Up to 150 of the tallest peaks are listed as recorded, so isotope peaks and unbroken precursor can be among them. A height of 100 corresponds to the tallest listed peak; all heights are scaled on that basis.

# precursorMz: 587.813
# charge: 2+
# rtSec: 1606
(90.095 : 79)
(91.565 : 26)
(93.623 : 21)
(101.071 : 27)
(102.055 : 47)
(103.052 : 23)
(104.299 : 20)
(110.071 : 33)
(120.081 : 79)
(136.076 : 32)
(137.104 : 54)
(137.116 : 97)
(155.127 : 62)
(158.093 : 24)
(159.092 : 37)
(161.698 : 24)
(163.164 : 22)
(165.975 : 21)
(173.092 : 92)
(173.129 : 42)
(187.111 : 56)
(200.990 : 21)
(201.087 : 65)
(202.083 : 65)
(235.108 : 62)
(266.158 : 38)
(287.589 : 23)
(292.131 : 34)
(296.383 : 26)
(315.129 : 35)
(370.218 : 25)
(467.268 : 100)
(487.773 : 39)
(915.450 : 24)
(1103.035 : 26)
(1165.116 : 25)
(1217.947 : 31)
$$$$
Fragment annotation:
- y1 +K(+8), 155.13
- y3 +SQ, 370.22
- y4 +P, 467.27
- y8++, 487.77
- b2 +AE, 201.09
- b3 +N, 315.13
- y1-H2O, 137.12
- y2-NH3, 266.16
- a2, 173.09
- imm(Q), 101.07
- imm(E), 102.06
- imm(W), 159.09
Candidate: AENAWK(+8)PSQK(+8)
Confidence in the match: 0.99
Alternatives: none close
Modifications: a heavy SILAC label on K6 and a heavy SILAC label on K10 | Intensity explained: 43% | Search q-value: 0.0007 | Source protein: Eukaryotic translation initiation factor 4 gamma 3 (EIF4G3, O43432) | Taxon: Homo sapiens | Order taken from the database: A1-E2, A4-K6, S8-Q9

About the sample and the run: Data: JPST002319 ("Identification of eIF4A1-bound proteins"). In terms of species, the sample is from Homo sapiens. Conditions of this sample: strain: HEK293; material: cells; extract: streptavidin pulldown; silac mix: light naive cells vs heavy SBP-tagged eIF4A1-expressing cells. Digestion was done with trypsin. Instrument used: Q Exactive.